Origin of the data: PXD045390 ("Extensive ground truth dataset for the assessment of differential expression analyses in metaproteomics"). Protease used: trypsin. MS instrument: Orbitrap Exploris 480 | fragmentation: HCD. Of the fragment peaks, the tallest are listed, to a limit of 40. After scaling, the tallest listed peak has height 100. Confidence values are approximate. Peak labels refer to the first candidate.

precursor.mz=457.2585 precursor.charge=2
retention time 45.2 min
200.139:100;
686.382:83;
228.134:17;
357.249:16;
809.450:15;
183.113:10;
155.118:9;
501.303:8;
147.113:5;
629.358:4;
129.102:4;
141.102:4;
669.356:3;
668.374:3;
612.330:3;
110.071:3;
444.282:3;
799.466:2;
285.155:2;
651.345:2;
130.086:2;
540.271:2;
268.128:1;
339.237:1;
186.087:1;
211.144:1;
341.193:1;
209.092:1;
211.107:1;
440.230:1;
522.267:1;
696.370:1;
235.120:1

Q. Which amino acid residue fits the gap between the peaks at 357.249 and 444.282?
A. The difference is 87.033, which corresponds to serine (S), residue mass 87.032.

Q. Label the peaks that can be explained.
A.
a2: 200.139
y7: 686.382
b2: 228.134
y3: 357.249
y5: 501.303
y1: 147.113
y6: 629.358
y1-H2O: 129.102
y7-NH3: 669.356
y7-H2O: 668.374
y6-NH3: 612.330
y4: 444.282
y8: 799.466
b3: 285.155
y1-NH3: 130.086
b3-NH3: 268.128
y3-H2O: 339.237
int GQ: 186.087
int PL: 211.144
b2-NH3: 211.107

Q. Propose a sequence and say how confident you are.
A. NIGQGSPLK
Estimated confidence: almost certain

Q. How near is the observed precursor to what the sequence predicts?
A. Theoretical m/z 457.2587; mass error -0.5 ppm.